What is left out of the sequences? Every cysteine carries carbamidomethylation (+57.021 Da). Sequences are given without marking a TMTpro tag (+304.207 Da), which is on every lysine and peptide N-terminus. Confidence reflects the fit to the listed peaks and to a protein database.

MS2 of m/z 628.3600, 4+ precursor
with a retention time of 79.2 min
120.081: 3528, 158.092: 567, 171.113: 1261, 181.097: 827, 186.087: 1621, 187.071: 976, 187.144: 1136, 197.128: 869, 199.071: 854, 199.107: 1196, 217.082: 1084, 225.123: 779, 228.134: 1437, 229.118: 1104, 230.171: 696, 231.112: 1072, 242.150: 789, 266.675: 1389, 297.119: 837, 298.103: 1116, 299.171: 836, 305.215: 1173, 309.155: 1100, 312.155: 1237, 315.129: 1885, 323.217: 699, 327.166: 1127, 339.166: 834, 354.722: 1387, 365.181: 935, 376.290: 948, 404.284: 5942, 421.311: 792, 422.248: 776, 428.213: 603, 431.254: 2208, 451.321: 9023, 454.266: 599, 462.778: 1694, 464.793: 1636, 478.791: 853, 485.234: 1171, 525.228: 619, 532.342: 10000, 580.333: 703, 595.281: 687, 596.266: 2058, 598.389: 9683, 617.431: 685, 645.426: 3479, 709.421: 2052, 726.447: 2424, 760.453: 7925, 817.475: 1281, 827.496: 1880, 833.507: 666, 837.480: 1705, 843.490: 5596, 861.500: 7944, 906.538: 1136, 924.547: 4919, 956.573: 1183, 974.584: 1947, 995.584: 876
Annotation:
451.32 y1
598.39 y2
726.45 y3
827.50 y4
924.55 y5
462.78 y5^2
995.58 y6
404.28 b1
532.34 b2
645.43 b3
760.45 b4
861.50 b5
974.58 b6
709.42 y3-NH3
906.54 y5-H2O
454.27 y5-NH3^2
843.49 b5-H2O
956.57 b6-H2O
376.29 a1
617.43 a3
833.51 a5
837.48 p^3
158.09 internal QG-CO
171.11 internal PT-CO
181.10 internal PT-H2O
186.09 internal QG
187.07 internal GE
199.07 internal DT-H2O
199.11 internal PT
217.08 internal DT
228.13 internal LN
229.12 internal LD
242.15 internal QL
297.12 internal QGE-H2O
299.17 internal IQG
309.16 internal PTQ-H2O
315.13 internal QGE
327.17 internal PTQ
428.21 internal IQGE
120.08 immonium F
305.22 tag ion
Leading candidate: VQLDTIQGELNAPTQFK
ID confidence: 0.99
Modified residues: only the fixed ones
Theoretical neutral mass: 2509.4037 Da
Matched intensity: 81%
Backbone bonds with an ion: 12 of 16
Taxon: Homo sapiens
Measured neutral mass: 2509.411 Da

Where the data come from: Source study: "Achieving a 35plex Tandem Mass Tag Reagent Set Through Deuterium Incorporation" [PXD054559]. Species: Homo sapiens. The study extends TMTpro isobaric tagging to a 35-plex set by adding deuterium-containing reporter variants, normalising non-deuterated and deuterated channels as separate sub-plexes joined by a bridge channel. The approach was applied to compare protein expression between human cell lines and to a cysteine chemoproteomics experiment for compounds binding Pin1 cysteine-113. Sample details: material: cells. Digest: trypsin. Peptides were fragmented with HCD.